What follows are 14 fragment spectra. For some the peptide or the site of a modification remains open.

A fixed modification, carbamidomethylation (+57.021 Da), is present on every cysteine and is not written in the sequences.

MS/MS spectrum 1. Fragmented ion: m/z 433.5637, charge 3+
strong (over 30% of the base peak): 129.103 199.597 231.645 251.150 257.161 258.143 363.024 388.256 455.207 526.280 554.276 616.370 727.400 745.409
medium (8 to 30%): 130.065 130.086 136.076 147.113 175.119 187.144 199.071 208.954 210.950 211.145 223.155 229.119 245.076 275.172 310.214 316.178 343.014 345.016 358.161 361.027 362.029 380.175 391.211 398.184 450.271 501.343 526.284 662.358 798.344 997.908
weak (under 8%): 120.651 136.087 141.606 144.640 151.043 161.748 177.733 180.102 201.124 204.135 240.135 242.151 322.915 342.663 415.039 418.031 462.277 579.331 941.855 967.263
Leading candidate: HLM[Oxidation]GVEDLLQK (confidence 0.99)
Modifications: oxidation on M3; Precursor mass error: -0.6 ppm; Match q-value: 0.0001
Fragment ions: y1-H2O 129.103; y1-NH3 130.086; y1 147.113; b3²⁺ 199.597; VE-CO internal 201.124; a2 223.155; VE internal 229.119; LQ internal 242.151; ED internal 245.076; b2 251.150; y2-H2O 257.161; y2-NH3 258.143; y2 275.172; EDL internal 358.161; b3-H2O 380.175; y3 388.256; b4-CH4SO 391.211; b3 398.184; b4 455.207; y4 501.343; a5 526.280; b5 554.276; y5 616.370; y6-H2O 727.400; y6 745.409; b7 798.344

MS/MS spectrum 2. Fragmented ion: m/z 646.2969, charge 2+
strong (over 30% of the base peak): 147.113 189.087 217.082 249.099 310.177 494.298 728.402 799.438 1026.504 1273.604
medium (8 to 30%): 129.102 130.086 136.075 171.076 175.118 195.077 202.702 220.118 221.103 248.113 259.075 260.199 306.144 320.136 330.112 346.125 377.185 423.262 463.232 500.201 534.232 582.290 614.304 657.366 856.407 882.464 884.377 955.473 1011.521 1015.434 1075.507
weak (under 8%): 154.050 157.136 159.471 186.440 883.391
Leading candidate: SEEM[Oxidation]AAYALYK (confidence 0.99)
Modifications: oxidation on M4; Precursor mass error: -0.7 ppm; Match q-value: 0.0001
Fragment ions: y1-H2O 129.102; y1-NH3 130.086; imm(Y) 136.075; y1 147.113; a2 189.087; b2 217.082; AAY internal 306.144; y2 310.177; b3 346.125; AAYA internal 377.185; y3 423.262; y4 494.298; b5-CH4SO 500.201; prec-CH4SO²⁺ 614.304; y5 657.366; y6 728.402; y7 799.438; y9-CH4SO 1011.521; y9 1075.507

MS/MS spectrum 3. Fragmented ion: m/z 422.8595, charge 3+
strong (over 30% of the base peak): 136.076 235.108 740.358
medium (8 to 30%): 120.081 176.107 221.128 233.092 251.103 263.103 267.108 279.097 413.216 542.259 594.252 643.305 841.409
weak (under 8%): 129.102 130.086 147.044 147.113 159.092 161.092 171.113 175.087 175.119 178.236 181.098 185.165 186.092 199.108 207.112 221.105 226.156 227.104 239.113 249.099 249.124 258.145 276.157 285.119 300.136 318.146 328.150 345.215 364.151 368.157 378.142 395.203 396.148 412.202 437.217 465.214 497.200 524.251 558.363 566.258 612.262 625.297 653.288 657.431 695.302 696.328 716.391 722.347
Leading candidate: YDFTPTEHEK (confidence 0.99)
Modifications: none; Precursor mass error: +0.2 ppm; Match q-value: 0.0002
Fragment ions: imm(F) 120.081; y1-H2O 129.102; y1-NH3 130.086; imm(Y) 136.076; y1 147.113; TP-CO internal 171.113; TP-H2O internal 181.098; TP internal 199.108; y3²⁺ 207.112; FT-CO internal 221.128; DF-CO internal 235.108; EH-CO internal 239.113; EH-H2O internal 249.099; FT internal 249.124; a2 251.103; y2-H2O 258.145; DF internal 263.103; EH internal 267.108; y2 276.157; b2 279.097; PTE internal 328.150; DFT internal 364.151; TEH internal 368.157; y3-H2O 395.203; y7-H2O²⁺ 412.202; y3 413.216; PTEH internal 465.214; TEHE internal 497.200; y4-H2O 524.251; y4 542.259; PTEHE internal 594.252; y5-H2O 625.297; y5 643.305; y6-H2O 722.347; y6 740.358; y7 841.409

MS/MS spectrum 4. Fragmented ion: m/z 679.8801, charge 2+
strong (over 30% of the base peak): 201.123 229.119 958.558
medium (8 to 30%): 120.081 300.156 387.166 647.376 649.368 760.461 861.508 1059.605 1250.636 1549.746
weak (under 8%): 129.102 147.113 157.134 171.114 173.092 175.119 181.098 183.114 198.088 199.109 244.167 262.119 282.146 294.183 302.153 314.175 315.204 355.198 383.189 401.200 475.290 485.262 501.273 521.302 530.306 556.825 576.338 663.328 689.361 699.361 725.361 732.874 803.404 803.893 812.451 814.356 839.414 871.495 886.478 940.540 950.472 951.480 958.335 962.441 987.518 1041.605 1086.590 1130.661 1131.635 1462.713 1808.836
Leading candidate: DLATPTLATTNIK (confidence 0.99)
Modifications: none; Precursor mass error: +0.3 ppm; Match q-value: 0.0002
Fragment ions: y1-H2O 129.102; y1 147.113; TP-CO internal 171.114; AT internal 173.092; TP-H2O internal 181.098; TP internal 199.109; a2 201.123; b2 229.119; b3-H2O 282.146; b3 300.156; b4-H2O 383.189; b4 401.200; y4 475.290; y10-H2O²⁺ 521.302; y10²⁺ 530.306; y11-H2O²⁺ 556.825; y5 576.338; y6 647.376; y7 760.461; y8 861.508; y9-H2O 940.540; y9 958.558; y10-H2O 1041.605; y10 1059.605; y11 1130.661

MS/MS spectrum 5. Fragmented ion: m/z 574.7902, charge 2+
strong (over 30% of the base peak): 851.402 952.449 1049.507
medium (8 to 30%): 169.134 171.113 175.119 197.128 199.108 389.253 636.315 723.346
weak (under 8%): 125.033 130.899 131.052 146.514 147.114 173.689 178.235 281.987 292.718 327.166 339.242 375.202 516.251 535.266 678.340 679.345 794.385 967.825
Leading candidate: VPTGASTSMAAR (confidence 0.99)
Modifications: none; Precursor mass error: +0.3 ppm; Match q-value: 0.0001
Fragment ions: a2 169.134; PT-CO internal 171.113; y1 175.119; b2 197.128; PT internal 199.108; PTGA internal 327.166; y11-H2O²⁺ 516.251; y5 535.266; y6 636.315; y7 723.346; y8 794.385; y9 851.402; y10 952.449; y11 1049.507

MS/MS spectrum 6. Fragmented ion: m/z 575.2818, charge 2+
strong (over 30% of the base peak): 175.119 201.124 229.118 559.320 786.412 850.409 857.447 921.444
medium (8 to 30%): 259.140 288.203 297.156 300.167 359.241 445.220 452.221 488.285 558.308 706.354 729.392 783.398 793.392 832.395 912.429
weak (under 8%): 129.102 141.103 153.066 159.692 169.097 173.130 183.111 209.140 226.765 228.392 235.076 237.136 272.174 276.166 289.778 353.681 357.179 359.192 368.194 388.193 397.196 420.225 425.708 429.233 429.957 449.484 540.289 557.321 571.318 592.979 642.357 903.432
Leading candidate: DLAGSM[Oxidation]AEAIR (confidence 0.99)
Modifications: oxidation on M6; Precursor mass error: -0.5 ppm; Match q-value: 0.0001
Fragment ions: y1 175.119; a2 201.124; b2 229.118; SM[Oxidation] internal 235.076; y2 288.203; y6²⁺ 353.681; b4 357.179; y3 359.241; y7-H2O²⁺ 388.193; y7²⁺ 397.196; y8²⁺ 425.708; y9-H2O²⁺ 452.221; y4 488.285; y5 559.320; y6-CH4SO 642.357; y6 706.354; y7-CH4SO 729.392; y8-CH4SO 786.412; y7 793.392; y8-H2O 832.395; y8 850.409; y9-CH4SO 857.447; y9-H2O 903.432; y9 921.444

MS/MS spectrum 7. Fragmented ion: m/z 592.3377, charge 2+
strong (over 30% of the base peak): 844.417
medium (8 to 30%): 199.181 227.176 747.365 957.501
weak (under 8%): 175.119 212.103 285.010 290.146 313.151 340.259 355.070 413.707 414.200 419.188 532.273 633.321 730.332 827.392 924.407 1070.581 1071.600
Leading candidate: ILLPNTIEDR (confidence 0.99)
Modifications: none; Precursor mass error: +0.0 ppm; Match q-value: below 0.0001
Fragment ions: y1 175.119; a2 199.181; PN internal 212.103; b2 227.176; y2 290.146; PNT internal 313.151; b3 340.259; y7-H2O²⁺ 413.707; y7-NH3²⁺ 414.200; y3 419.188; y4 532.273; y5 633.321; y6-NH3 730.332; y6 747.365; y7-NH3 827.392; y7 844.417; y8 957.501; y9 1070.581

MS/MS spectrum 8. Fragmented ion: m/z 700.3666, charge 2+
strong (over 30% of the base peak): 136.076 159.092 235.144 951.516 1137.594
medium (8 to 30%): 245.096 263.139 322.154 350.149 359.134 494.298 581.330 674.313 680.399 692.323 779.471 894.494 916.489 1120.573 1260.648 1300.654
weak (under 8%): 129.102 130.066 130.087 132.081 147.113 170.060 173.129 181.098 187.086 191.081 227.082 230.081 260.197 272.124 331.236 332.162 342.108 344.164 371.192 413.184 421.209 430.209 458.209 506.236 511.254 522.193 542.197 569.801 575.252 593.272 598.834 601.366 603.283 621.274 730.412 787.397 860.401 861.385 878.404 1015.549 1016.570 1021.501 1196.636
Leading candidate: VYWGDVVSYAIK (confidence 0.99)
Modifications: none; Precursor mass error: +0.2 ppm; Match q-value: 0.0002
Fragment ions: y1-H2O 129.102; y1-NH3 130.087; imm(Y) 136.076; y1 147.113; imm(W) 159.092; a2 235.144; y2 260.197; b2 263.139; GDV internal 272.124; YW-CO internal 322.154; y3 331.236; YW internal 350.149; WGD internal 359.134; GDVV internal 371.192; VSYA internal 421.209; y4 494.298; b4 506.236; y5 581.330; a5 593.272; b5 621.274; y6 680.399; y7 779.471; y8 894.494; y9 951.516; y10-NH3 1120.573; y10 1137.594; y11 1300.654

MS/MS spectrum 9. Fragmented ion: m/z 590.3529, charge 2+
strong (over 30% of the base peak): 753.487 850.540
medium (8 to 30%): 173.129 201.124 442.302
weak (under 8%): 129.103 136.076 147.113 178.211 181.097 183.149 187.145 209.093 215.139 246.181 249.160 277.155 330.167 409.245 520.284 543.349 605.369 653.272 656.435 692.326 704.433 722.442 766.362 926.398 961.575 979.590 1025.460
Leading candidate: SLEPPITPVVK (confidence 0.99)
Modifications: none; Precursor mass error: +0.1 ppm; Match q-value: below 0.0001
Fragment ions: y1-H2O 129.103; y1 147.113; a2 173.129; IT-CO internal 187.145; b2 201.124; IT internal 215.139; y2 246.181; b3 330.167; PPIT internal 409.245; y4 442.302; y5 543.349; PPITPV internal 605.369; y6 656.435; y7 753.487; y8 850.540; y9-H2O 961.575; y9 979.590

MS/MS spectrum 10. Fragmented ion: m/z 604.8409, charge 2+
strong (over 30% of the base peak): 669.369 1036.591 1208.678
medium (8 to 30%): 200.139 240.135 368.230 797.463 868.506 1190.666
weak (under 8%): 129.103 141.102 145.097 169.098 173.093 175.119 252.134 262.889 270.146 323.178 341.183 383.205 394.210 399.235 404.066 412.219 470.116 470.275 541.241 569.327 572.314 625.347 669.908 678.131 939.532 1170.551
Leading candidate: ATPAAKPATPGAR (confidence 0.99)
Modifications: none; Precursor mass error: -0.1 ppm; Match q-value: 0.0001
Fragment ions: PA-CO internal 141.102; a2 145.097; PA internal 169.098; b2 173.093; y1 175.119; AK internal 200.139; PAA internal 240.135; b3-H2O 252.134; b3 270.146; b4 341.183; PAAK internal 368.230; y4-NH3 383.205; b5-H2O 394.210; y8²⁺ 399.235; b5 412.219; y10²⁺ 470.275; y12²⁺ 569.327; y6 572.314; y7 669.369; y8 797.463; y9 868.506; y10 939.532; y11 1036.591; prec 1208.678

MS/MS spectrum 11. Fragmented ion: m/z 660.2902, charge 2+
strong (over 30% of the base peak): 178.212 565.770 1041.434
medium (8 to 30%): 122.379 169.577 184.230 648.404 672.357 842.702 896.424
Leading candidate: M[Oxidation]FEWAYSGANK (confidence 0.60)
Fragment ions: y8 896.424; b9-H2O 1041.434

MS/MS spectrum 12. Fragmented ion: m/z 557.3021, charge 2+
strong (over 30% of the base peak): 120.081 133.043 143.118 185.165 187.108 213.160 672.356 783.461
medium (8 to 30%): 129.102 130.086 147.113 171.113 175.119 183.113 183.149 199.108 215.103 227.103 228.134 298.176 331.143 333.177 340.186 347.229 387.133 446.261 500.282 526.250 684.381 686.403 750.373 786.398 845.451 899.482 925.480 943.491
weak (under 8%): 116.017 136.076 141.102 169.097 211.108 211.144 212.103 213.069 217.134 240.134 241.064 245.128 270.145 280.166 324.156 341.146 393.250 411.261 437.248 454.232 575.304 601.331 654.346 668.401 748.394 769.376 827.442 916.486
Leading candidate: GICPEPISLK (confidence 0.99)
Modifications: only the fixed ones; Precursor mass error: -0.3 ppm; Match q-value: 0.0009
Fragment ions: y1-H2O 129.102; y1-NH3 130.086; imm(C(cam)) 133.043; a2 143.118; y1 147.113; b2 171.113; PIS-H2O internal 280.166; PIS internal 298.176; PEP internal 324.156; b3 331.143; EPI internal 340.186; y3 347.229; CPE internal 387.133; PISL internal 411.261; y6-H2O 668.401; y6 686.403; y7 783.461; y8-H2O 925.480; y8 943.491

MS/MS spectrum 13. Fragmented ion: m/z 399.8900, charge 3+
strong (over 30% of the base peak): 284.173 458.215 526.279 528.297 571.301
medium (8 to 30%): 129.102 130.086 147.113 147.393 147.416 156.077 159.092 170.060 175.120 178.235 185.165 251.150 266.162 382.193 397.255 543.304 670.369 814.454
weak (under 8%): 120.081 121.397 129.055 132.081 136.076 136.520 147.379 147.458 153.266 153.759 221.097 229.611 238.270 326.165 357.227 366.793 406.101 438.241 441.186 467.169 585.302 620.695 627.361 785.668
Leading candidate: WRDIVMLHK (confidence 0.98)
Modifications: none; Precursor mass error: -0.6 ppm; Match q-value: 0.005
Fragment ions: y1-H2O 129.102; y1-NH3 130.086; y1 147.113; imm(W) 159.092; b3-NH3²⁺ 221.097; b3²⁺ 229.611; LH internal 251.150; y2-H2O 266.162; y2 284.173; b2-NH3 326.165; MLH internal 382.193; y3 397.255; b3-NH3 441.186; b3 458.215; b8²⁺ 526.279; y4 528.297; a4 543.304; b4 571.301; y5 627.361; b5 670.369

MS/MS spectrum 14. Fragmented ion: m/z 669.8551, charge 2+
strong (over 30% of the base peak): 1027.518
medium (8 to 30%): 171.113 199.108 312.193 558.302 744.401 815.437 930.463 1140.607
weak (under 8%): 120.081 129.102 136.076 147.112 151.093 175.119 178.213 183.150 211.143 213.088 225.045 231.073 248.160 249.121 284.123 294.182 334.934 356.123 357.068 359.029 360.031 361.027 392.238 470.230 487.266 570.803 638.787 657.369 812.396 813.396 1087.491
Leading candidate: TPLPDASVAPQSR (confidence 0.99)
Modifications: none; Precursor mass error: +1.3 ppm; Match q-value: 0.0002
Fragment ions: a2 171.113; y1 175.119; PL-CO internal 183.150; b2 199.108; PL internal 211.143; PD internal 213.088; PDA internal 284.123; b3-H2O 294.182; b3 312.193; y4 487.266; y5 558.302; y11²⁺ 570.803; y6 657.369; y7 744.401; y8 815.437; y9 930.463; y10 1027.518; y11 1140.607

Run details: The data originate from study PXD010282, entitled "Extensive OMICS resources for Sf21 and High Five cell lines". The study covers Spodoptera frugiperda and Trichoplusia ni. The proteins underwent trypsin digestion. Where isotope peaks gave a fragment's charge, it was converted to its singly charged m/z.